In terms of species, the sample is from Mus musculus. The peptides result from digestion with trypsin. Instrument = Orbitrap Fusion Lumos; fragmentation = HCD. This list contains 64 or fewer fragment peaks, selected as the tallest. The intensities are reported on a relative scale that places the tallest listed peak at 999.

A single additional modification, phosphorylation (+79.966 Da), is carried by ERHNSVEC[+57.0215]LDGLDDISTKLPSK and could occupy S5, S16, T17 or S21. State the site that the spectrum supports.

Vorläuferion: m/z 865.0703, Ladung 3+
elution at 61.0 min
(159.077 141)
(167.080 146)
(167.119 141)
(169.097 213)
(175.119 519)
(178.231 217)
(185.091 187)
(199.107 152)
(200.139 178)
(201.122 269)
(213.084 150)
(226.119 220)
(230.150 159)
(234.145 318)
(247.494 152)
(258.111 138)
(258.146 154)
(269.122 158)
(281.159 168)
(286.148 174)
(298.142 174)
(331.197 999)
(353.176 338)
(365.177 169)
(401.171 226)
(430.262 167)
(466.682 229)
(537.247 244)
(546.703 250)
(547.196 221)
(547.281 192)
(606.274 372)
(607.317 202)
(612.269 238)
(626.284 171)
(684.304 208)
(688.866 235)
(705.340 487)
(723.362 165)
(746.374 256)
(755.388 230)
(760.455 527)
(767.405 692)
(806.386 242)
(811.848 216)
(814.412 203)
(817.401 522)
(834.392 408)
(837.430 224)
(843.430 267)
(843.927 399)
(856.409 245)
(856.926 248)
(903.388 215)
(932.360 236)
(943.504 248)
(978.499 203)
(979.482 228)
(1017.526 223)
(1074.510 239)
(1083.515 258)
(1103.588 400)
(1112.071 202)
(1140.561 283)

Result: site S5, ERHNS[+79.9663]VEC[+57.0215]LDGLDDISTKLPSK. Take b8++ at 546.703, y7 at 760.455 and y10 at 1103.588: this evidence fits S5 and not S16. The signal assigned to b8++ at 546.703, y7 at 760.455 and y10 at 1103.588 is compatible with S5 and not with T17. The assignment to S5 agrees with y3 at 331.197, y7 at 760.455 and y10 at 1103.588, while the assignment to S21 does not.

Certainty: very strong
What each peak is:
- y2, 234.145
- b2-NH3, 269.122
- b2, 286.148
- y3, 331.197
- b6-H3PO4++, 353.176
- internal ISTK, 430.262
- b7++, 466.682
- b4, 537.247
- b8++, 546.703
- b5-H3PO4, 606.274
- b6-H3PO4, 705.340
- y7, 760.455
- b14-H3PO4++, 811.848
- b7-H3PO4, 834.392
- b7, 932.360
- y10, 1103.588